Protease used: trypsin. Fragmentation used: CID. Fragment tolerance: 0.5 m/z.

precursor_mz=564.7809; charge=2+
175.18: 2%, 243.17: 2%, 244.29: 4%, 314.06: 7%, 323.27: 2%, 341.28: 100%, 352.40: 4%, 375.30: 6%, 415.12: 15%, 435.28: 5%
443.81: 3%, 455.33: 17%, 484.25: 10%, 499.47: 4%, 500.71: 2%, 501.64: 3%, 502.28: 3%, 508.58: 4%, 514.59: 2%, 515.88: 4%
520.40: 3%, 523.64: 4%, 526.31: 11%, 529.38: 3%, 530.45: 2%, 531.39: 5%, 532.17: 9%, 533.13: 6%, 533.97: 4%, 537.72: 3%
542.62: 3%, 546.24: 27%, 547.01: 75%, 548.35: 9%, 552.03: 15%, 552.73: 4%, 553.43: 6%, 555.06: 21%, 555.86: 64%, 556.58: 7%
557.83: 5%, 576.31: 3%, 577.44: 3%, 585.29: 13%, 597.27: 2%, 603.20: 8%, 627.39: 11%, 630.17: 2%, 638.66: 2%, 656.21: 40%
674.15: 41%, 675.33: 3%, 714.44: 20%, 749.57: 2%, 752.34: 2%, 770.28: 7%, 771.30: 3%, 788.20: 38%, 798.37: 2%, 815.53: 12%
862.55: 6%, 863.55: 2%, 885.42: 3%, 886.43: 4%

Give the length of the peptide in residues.
Residue count: 11.

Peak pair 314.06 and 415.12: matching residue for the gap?
Peak-to-peak difference 101.06; matches threonine (T), residue mass 101.05.

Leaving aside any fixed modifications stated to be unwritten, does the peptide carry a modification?
Yes, the peptide carries acetylation on the N-terminus.

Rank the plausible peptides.
[Acetyl]-AEATSTANPPK (confident)

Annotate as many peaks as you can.
243.17: b2; 244.29: y2; 314.06: b3; 323.27: y3-H2O; 341.28: y3; 415.12: b4; 455.33: y4; 484.25: b5-H2O; 502.28: b5; 526.31: y5; 555.86: p-H2O^2; 585.29: b6-H2O; 603.20: b6; 627.39: y6; 656.21: b7-H2O; 674.15: b7; 675.33: b7 isotope; 714.44: y7; 770.28: b8-H2O; 788.20: b8; 798.37: y8-NH3; 815.53: y8; 885.42: b9; 886.43: y9

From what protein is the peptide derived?
Large ribosomal subunit protein eL33 (A0A8W8IZU0), residues 19 to 29; it is shared, with other genes numbering 3.